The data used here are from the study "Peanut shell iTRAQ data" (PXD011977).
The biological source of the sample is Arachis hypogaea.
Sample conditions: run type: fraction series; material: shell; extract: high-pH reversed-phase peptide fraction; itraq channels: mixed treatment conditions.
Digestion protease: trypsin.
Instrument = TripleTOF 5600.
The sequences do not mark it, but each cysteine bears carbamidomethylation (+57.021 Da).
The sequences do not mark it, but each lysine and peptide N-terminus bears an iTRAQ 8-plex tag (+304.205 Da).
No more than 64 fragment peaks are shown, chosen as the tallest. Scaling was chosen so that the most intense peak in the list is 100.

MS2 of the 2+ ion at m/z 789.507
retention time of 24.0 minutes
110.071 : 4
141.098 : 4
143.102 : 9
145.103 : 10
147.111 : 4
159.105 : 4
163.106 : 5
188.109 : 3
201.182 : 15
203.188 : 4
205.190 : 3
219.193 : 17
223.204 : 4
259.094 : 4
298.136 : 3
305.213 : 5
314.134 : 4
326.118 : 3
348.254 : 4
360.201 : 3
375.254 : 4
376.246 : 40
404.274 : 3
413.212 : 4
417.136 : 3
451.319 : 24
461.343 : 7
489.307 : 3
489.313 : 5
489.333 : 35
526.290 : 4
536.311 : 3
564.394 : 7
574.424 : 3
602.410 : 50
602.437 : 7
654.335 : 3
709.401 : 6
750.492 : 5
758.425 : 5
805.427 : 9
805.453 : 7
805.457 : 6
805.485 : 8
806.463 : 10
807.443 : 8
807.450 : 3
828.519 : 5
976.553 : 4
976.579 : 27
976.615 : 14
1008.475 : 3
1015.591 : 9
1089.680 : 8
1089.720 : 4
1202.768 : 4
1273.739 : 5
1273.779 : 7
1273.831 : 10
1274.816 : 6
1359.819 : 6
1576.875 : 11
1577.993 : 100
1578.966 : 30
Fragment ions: [(451.319, "y1"), (564.394, "y2"), (750.492, "y4"), (976.615, "y6"), (1089.680, "y7"), (1202.768, "y8"), (376.246, "b1"), (489.333, "b2"), (602.410, "b3"), (828.519, "b5"), (348.254, "a1"), (461.343, "a2"), (574.424, "a3"), (314.134, "int. PES"), (526.290, "int. PESVL"), (305.213, "cleaved tag")]
What it could be:
* AIIPESVLK | confident, 98%
Modified residues: only the fixed ones; Molecular formula: C59[13C]14H128N16[15N]2O19; Share of listed intensity explained: 34%; Organism: Arachis hypogaea